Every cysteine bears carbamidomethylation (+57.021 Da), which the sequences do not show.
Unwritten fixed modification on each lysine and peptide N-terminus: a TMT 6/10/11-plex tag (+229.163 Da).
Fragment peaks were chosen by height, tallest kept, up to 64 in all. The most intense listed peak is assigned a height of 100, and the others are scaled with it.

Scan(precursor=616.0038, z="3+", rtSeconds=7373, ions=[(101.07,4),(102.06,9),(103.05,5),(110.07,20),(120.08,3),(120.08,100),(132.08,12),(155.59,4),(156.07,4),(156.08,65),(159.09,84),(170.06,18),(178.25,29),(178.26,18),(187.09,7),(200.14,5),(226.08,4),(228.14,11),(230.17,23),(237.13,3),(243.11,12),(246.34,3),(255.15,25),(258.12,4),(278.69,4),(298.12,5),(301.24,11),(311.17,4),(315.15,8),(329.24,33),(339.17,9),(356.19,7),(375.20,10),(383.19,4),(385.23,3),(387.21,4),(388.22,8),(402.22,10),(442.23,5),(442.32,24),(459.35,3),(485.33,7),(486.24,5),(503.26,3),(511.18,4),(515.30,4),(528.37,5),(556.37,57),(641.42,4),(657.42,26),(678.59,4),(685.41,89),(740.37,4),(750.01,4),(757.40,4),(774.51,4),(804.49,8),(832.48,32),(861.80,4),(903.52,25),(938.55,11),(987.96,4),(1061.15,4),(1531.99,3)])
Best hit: VINEFAWQNLFVH - very high
Formula: C86[13C]4H129N20[15N]O21 | Precursor mass error: +6.5 ppm | Explained intensity: 77% | Bonds covered: 11 of 12 | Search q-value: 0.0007 | Source protein: Phosphoenolpyruvate carboxykinase (ATP) (pckA, B8FZX0) | Residues: 109-121 | Termini: one end was not made by the enzyme
What each peak is: immonium Q = 101.07 | immonium E = 102.06 | immonium H = 110.07 | immonium F = 120.08 | y1 = 156.08 | immonium W = 159.09 | IN-28 internal = 200.14 | IN internal = 228.14 | whole tag = 230.17 | y2-18 = 237.13 | QN internal = 243.11 | y2 = 255.15 | AW internal = 258.12 | a1 = 301.24 | WQ internal = 315.15 | b1 = 329.24 | QNL internal = 356.19 | NLF internal = 375.20 | y3 = 402.22 | b2 = 442.32 | QNLF internal = 503.26 | y4 = 515.30 | a3 = 528.37 | b3 = 556.37 | a4 = 657.42 | b4 = 685.41 | y6-17 = 740.37 | y6 = 757.40 | a5 = 804.49 | b5 = 832.48 | b6 = 903.52

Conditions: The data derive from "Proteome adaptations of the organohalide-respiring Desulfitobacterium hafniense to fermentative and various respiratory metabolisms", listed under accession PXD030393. The biological source of the sample is Desulfitobacterium hafniense DCB-2. Recorded for this sample: strain: DCB-2; material: cells; extract: OFF-Gel peptide fraction; fraction: 05. Enzymatic digestion was performed using trypsin. Measured on Orbitrap Fusion Lumos (HCD).